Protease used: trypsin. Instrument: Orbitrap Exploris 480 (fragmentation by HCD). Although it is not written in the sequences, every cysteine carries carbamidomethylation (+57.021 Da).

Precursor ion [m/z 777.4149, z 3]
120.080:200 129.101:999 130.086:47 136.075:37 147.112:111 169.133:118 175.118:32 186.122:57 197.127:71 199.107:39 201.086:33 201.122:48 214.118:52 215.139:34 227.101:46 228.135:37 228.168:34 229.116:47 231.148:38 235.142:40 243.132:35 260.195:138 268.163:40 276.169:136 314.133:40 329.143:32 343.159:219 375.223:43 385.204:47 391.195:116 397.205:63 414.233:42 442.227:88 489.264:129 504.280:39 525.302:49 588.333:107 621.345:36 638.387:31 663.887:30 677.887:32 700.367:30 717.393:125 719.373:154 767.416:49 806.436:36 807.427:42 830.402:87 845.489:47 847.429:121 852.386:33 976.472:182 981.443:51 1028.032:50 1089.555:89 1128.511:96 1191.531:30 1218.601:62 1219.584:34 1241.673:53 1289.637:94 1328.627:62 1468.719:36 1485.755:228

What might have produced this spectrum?
FKDINVKPVAELEQMVNDLK
Match probability: 99%
Other candidates: -

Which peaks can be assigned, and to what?
immonium F 120.080
y1-H2O 129.101
y1-NH3 130.086
y1 147.112
internal PV-CO 169.133
internal NV-CO 186.122
internal PV 197.127
internal AE 201.086
internal DI-CO 201.122
internal NV 214.118
internal EL-CO 215.139
internal IN 228.135
internal VK 228.168
internal DI 229.116
internal EL 243.132
y2 260.195
internal PVA 268.163
b2 276.169
internal VND 329.143
internal DIN 343.159
y3 375.223
b3 391.195
internal PVAE 397.205
internal DINV 442.227
y4 489.264
b4 504.280
y5 588.333
b11 2+ 621.345
b12 2+ 677.887
b6-NH3 700.367
b6 717.393
y6 719.373
b14 2+ 806.436
y14 2+ 807.427
y7-NH3 830.402
b7 845.489
y7 847.429
y8 976.472
y18 2+ 1028.032
y9 1089.555
y10 1218.601
b11 1241.673
y11 1289.637
y13-NH3 1468.719
y13 1485.755

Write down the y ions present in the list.
y1, y2, y3, y4, y5, y6, y7, y8, y9, y10, y11, y13, y14 and y18.

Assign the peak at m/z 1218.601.
The peak at m/z 1218.601 is assigned to y10, which represents the last 10 residues (ELEQMVNDLK), charge 1+.

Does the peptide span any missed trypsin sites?
Uncut after K2; total 1.